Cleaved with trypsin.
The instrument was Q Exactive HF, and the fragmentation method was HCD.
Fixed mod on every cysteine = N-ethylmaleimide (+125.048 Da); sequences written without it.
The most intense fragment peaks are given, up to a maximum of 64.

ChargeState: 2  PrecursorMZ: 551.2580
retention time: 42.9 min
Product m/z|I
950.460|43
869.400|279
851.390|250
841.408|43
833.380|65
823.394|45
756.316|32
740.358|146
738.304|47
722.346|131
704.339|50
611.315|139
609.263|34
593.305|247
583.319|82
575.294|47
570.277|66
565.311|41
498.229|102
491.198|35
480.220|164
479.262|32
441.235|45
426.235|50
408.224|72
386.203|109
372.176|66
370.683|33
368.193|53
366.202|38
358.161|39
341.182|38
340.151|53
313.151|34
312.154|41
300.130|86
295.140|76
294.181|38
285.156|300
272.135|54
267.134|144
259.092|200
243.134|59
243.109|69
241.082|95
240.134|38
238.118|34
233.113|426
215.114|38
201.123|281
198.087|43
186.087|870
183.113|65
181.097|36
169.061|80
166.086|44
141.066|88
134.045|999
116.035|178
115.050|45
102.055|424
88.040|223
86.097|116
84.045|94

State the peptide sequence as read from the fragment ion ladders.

Precursor m/z = 551.2580, charge = 2+, neutral mass = 1100.501 Da.

y series (read from the C-terminus; start 19.018, water plus a proton):
y1 134.045: +115.027 = D
y2 233.113: +99.068 = V
y4 491.198: +258.085 = maybe E + E
How far from the last y ion to MH+? 610.31 = a gap, left open

b-ion ladder, read starting at the N-terminus, from a single proton (1.007):
b 115.050: +114.043 = maybe N, or G + G
b 186.087: +71.037 = A
b 243.109: +57.022 = G
b 300.130: +57.021 = G
b 498.229: +198.099 = a gap (could be P + T, in either order)
b 611.315: +113.086 = L/I
b 740.358: +129.043 = E
b 869.400: +129.042 = E
Step from the final b ion to the whole peptide (MH+ - H2O): 214.10 = a gap (could be D + V, in either order)

Together the steps give [114.043 Da]AGG[198.099 Da]LEEVD, with each open stretch written as its mass. L is written for L/I.

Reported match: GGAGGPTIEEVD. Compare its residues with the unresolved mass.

GG accounts for the 114.043 gap (calc. 114.043).
PT accounts for the 198.099 gap (calc. 198.100).
Calculated mass 1100.499 Da; observed 1100.501 Da.

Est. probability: 0.99
Ion assignments: 134.05: y1, 233.11: y2, 491.20: y4, 115.05: b2, 186.09: b3, 243.11: b4, 300.13: b5, 498.23: b7, 611.32: b8, 740.36: b9, 869.40: b10, 116.04: y1-18, 480.22: b7-18, 593.31: b8-18, 722.35: b9-18, 851.39: b10-18, 950.46: b11-18, 215.11: a4, 272.14: a5, 583.32: a8, 841.41: a10, 241.08: int EE-18, 243.13: int IE, 259.09: int EE, 313.15: int GGPT, 340.15: int EEV-18, 358.16: int EEV, 372.18: int IEE, 441.24: int PTIE, 570.28: int PTIEE, 84.05: immonium E-18, 86.10: immonium L/I, 88.04: immonium D, 102.06: immonium E